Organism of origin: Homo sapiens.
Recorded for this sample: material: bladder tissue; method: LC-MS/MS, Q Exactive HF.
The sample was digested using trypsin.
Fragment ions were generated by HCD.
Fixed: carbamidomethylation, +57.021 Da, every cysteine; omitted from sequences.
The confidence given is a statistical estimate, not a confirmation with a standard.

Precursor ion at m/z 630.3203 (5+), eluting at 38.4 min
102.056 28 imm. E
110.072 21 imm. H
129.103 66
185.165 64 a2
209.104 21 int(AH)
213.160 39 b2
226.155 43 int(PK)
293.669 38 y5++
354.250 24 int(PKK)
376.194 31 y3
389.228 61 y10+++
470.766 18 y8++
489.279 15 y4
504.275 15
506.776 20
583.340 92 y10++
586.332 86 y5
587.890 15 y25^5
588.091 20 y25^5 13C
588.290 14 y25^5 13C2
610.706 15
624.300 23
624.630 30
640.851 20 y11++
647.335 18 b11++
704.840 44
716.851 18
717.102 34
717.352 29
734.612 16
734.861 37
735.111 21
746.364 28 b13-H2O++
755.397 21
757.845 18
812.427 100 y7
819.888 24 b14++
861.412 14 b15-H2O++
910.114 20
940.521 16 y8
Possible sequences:
1. VLAHFRPVEDEDTETQDPKKPEPLNSR [0.90]
Molecular formula: C136H215N39O47
Precursor mass error: +0.6 ppm
Intensity explained: 67%
Bond coverage: 10 of 26
Neutral mass: 3146.565 Da
Residues the ladder does not order: V1-L2, A3-E11, D12-E14, T15-Q16, P18-K19, P21-E22, N25-R27